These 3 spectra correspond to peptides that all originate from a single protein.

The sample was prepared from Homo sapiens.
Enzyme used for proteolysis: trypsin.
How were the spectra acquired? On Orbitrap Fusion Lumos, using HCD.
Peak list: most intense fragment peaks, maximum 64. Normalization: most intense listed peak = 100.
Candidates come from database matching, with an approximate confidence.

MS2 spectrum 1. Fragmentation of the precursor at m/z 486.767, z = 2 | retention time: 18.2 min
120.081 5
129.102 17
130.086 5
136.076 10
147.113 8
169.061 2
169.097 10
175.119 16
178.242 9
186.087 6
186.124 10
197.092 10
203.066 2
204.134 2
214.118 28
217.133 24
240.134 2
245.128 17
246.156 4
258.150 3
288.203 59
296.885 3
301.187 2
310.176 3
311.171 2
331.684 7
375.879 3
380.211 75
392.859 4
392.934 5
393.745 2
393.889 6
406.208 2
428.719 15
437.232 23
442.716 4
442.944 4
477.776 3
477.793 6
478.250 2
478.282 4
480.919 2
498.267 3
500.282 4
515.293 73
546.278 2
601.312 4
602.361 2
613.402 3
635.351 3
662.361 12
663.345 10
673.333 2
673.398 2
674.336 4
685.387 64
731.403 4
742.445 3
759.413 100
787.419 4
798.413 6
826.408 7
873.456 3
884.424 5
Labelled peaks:
175.119: y1+ +R
515.293: y4+ +PKD
258.150: y4++
662.361: y5+ +F
331.684: y5++
759.413: y6+ +P
380.211: y6++
873.456: y7+ +N
437.232: y7++
214.118: b2+ +VN
311.171: b3+ +P
798.413: b7+
498.267: y4-NH3+
428.719: y7-NH3++
197.092: b2-NH3+
186.124: a2+
478.250: precursor-NH3++
217.133: internal PF-CO
245.128: internal PF
120.081: immonium F
Candidate sequences: {"VNPFPKDR": "98%"}

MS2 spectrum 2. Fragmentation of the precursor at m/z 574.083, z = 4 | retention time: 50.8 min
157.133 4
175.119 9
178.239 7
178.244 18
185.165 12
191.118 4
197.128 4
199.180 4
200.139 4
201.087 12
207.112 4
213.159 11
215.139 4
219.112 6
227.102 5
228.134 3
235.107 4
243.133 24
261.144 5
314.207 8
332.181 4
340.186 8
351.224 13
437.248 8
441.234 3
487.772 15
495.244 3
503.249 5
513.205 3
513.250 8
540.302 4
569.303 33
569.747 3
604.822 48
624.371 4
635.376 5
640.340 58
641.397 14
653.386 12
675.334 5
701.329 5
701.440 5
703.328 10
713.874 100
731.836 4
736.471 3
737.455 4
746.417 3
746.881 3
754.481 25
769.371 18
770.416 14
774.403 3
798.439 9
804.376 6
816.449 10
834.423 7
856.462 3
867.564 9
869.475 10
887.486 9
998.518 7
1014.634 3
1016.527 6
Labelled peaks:
175.119: y1+ +R
701.440: y6+
351.224: y6++
437.248: y8++ +GD
487.772: y9++ +T
569.303: y10++ +Y
604.822: y11++ +A
640.340: y12++ +A
713.874: y13++ +F
770.416: y14++ +L
641.397: b6+
754.481: b7+ +L
867.564: b8+ +L
1014.634: b9+ +F
856.462: y8-NH3+
624.371: b6-NH3+
736.471: b7-H2O+
737.455: b7-NH3+
185.165: internal VI-CO
191.118: internal FA-CO
200.139: internal IN-CO
207.112: internal AY-CO
213.159: internal VI
219.112: internal FA
228.134: internal IN
235.107: internal AY
Candidate sequences: {"VKSVINLLFAAYTGDVSALRR": "99%"}

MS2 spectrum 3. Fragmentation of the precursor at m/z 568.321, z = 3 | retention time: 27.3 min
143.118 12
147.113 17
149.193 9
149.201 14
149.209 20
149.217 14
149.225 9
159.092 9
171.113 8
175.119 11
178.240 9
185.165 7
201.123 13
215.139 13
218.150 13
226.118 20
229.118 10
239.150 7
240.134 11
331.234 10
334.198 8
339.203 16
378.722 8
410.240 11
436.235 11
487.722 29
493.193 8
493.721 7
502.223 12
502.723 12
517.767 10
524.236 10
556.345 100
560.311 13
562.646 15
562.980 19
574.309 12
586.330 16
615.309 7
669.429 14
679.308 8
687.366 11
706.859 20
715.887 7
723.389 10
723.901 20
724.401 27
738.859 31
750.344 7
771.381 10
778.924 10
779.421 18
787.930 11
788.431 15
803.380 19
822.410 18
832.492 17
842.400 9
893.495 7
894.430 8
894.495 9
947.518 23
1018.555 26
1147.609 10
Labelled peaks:
147.113: y1+ +K
218.150: y2+ +A
331.234: y3+ +L
556.345: y5+ +PQ
669.429: y6+ +I
832.492: y7+ +Y
947.518: y8+ +D
1018.555: y9+ +A
723.901: y14++
787.930: y15++ +Q
586.330: b6+
378.722: b8++ +VA
436.235: b9++ +D
517.767: b10++ +Y
1147.609: b11+ +I
574.309: b11++
778.924: b15++
201.123: y2-NH3+
779.421: y15-NH3++
239.150: b2-H2O+
240.134: b2-NH3+
334.198: b7-H2O++
562.646: precursor-NH3+++
143.118: internal VA-CO
171.113: internal VA
226.118: internal PQ
339.203: internal IPQ
410.240: internal PQLA
562.980: precursor-NH3+++ M+1
724.401: y14++ M+1
788.431: y15++ M+1
Candidate sequences: {"KQSGGKVADYIPQLAK": "99%"}

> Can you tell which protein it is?
Glutaminase kidney isoform, mitochondrial (GLS, O94925).

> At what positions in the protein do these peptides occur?
KQSGGKVADYIPQLAK (240-255), VKSVINLLFAAYTGDVSALRR (551-571), VNPFPKDR (611-618).

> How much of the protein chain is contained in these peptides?
45 of the 669 residues, or 7%.